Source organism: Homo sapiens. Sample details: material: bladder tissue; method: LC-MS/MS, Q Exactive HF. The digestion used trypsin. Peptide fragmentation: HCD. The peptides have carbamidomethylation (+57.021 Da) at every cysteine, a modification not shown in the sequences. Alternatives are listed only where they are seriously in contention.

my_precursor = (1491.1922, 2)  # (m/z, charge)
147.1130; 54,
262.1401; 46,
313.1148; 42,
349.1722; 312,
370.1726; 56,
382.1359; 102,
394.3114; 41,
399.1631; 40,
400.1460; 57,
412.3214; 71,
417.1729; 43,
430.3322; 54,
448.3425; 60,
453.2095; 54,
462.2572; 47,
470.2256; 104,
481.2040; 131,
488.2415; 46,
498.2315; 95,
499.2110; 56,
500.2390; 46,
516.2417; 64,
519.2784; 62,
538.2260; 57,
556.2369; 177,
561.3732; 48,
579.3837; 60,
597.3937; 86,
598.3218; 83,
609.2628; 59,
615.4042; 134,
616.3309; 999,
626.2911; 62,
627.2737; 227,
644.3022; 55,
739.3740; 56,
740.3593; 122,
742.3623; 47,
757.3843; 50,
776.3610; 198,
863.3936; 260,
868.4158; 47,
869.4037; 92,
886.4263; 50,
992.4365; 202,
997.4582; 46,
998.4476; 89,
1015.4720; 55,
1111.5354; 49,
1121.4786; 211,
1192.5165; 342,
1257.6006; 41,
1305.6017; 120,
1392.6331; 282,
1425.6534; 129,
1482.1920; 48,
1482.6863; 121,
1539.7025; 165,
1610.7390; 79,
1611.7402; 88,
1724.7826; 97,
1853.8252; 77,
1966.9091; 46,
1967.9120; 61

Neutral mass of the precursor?
Taking the proton mass 1.00728 off the m/z and then multiplying by 2 gives 2980.370 Da.

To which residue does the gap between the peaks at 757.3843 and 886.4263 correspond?
Difference 129.0420, in line with glutamate (E) (residue mass 129.0426).

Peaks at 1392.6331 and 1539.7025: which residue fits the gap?
Spacing 147.0694 -> phenylalanine (F), residue mass 147.0684.

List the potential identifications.
QSGGSVGALEELENAFSLAEESCPGISDK, probability 99%

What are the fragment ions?
147.1130 is y1 | 262.1401 is y2 | 313.1148 is b4-17 | 349.1722 is y3 | 399.1631 is b5-18 | 400.1460 is b5-17 | 417.1729 is b5 | 462.2572 is y4 | 470.2256 is internal PGISD | 498.2315 is b6-18 | 499.2110 is b6-17 | 516.2417 is b6 | 519.2784 is y5 | 556.2369 is b7-17 | 598.3218 is y6-18 | 616.3309 is y6 | 626.2911 is b8-18 | 627.2737 is b8-17 | 644.3022 is b8 | 739.3740 is b9-18 | 740.3593 is b9-17 | 757.3843 is b9 | 776.3610 is y7 | 863.3936 is y8 | 868.4158 is b10-18 | 869.4037 is b10-17 | 886.4263 is b10 | 992.4365 is y9 | 997.4582 is b11-18 | 998.4476 is b11-17 | 1015.4720 is b11 | 1111.5354 is b12-17 | 1121.4786 is y10 | 1192.5165 is y11 | 1257.6006 is b13 | 1305.6017 is y12 | 1392.6331 is y13 | 1425.6534 is b15-17 | 1482.1920 is precursor-18^2 | 1482.6863 is precursor-17^2 | 1539.7025 is y14 | 1610.7390 is y15 | 1611.7402 is y15 13C | 1724.7826 is y16 | 1853.8252 is y17 | 1966.9091 is y18 | 1967.9120 is y18 13C

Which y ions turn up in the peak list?
y1, y2, y3, y4, y5, y6, y7, y8, y9, y10, y11, y12, y13, y14, y15, y16, y17 and y18.